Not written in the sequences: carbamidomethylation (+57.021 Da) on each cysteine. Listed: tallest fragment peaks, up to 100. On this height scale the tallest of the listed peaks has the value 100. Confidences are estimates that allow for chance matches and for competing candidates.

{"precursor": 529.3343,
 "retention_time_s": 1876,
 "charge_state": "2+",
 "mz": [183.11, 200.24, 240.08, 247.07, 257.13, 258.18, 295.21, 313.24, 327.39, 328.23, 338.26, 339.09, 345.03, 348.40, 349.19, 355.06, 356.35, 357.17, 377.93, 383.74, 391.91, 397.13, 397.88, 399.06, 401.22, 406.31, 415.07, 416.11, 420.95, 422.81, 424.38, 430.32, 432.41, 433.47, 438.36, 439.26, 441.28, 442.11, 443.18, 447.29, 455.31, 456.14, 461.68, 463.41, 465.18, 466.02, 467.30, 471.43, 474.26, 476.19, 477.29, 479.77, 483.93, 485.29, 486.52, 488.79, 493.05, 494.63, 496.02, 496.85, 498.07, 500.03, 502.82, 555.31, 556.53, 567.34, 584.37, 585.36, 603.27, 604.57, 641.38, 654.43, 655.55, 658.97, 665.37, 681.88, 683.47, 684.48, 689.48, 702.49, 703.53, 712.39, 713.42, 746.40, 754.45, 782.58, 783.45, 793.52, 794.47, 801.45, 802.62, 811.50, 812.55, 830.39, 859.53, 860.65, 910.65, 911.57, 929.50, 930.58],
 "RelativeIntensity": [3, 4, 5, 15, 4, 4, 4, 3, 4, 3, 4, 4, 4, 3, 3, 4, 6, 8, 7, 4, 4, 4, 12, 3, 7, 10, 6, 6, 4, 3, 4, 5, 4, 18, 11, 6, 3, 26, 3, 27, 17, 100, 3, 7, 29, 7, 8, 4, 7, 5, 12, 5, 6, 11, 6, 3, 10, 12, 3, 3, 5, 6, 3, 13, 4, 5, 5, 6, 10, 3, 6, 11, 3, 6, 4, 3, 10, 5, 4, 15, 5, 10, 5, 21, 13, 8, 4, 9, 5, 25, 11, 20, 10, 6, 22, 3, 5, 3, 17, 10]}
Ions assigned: 247.07 y2 | 474.26 y4 | 603.27 y5 | 702.49 y6 | 801.45 y7 | 929.50 y8 | 465.18 y8++ | 257.13 b2 | 455.31 b4 | 584.37 b5 | 712.39 b6 | 811.50 b7 | 406.31 b7++ | 910.65 b8 | 240.08 b2-NH3 | 338.26 b3-H2O | 438.36 b4-NH3 | 567.34 b5-NH3 | 793.52 b7-H2O | 456.14 b8++ or y8-H2O++ | 703.53 y6 isotope | 713.42 b6 isotope | 802.62 y7 isotope | 812.55 b7 isotope | 930.58 y8 isotope
Peptide matches:
#1 KKVVEKVVE, 99%
Modified residues: none; Cleavages seen: 8 of 8; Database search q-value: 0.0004; Source protein: 3-hydroxy-3-methylglutaryl-coenzyme A reductase (hmg1, Q10283); Residues: 561-569; Species: Schizosaccharomyces pombe; Order taken from the database: none

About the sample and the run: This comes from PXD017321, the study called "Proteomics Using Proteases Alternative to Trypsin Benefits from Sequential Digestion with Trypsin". The sample was prepared from Schizosaccharomyces pombe OY26. Experimental condition: strain: oy26; material: whole cell lysate; extract: in-gel digest with GluC. The enzyme used for digestion was Glu-C. Instrument and fragmentation method: LTQ Orbitrap Elite, CID. Fragment m/z values are accurate only to about 0.5.